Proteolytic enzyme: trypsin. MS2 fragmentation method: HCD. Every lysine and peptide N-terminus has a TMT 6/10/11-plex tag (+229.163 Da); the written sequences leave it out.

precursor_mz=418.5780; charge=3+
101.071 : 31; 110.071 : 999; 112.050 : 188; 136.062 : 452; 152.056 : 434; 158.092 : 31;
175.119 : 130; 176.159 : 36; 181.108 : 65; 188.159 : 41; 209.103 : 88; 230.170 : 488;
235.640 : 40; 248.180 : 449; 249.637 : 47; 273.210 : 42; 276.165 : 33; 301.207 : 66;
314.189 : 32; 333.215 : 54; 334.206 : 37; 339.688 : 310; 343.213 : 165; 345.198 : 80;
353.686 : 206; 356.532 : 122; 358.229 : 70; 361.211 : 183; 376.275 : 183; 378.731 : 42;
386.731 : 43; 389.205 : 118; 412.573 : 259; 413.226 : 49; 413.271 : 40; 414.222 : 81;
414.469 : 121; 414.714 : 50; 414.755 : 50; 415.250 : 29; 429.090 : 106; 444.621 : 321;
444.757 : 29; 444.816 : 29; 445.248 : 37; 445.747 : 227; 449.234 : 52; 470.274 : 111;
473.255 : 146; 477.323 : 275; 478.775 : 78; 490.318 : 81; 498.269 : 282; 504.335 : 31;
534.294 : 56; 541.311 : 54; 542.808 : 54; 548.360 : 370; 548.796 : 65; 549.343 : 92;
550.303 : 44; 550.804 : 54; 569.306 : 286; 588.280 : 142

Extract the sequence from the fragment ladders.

Precursor m/z = 418.5780, charge = 3+, neutral mass = 1252.712 Da.

With water plus a proton (19.018) as the starting point, the y ladder from the C-terminus reads:
y1 376.275: +357.257 = K(+229.16)
y2 477.323: +101.048 = T
y3 548.360: +71.037 = A
Final y -> MH+: 705.36 = an unread stretch

Series: b; read from: N-terminus; start: a proton (1.007):
b1 361.211: +360.204 = M with the terminal +229.16
b2 498.269: +137.058 = H
b3 569.306: +71.037 = A

Between the cleavages of b 569.306 and y 548.360, by the precursor mass: 137.06 = H

The matched peptide is MHAHATK, calculated mass 1252.712 Da.

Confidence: high, 90%
Ions assigned:
110.071	immonium H
230.170	cleaved tag
548.360	y3
569.306	b3
498.269	b2
477.323	y2
412.573	p-H2O^3+
353.686	b4^2+
376.275	y1
361.211	b1
343.213	y4^2+
389.205	b5^2+
470.274	a2
209.103	internal HA
181.108	internal HA-CO
541.311	a3
333.215	a1
249.637	b2^2+
378.731	y5^2+
334.206	y4-H2O^2+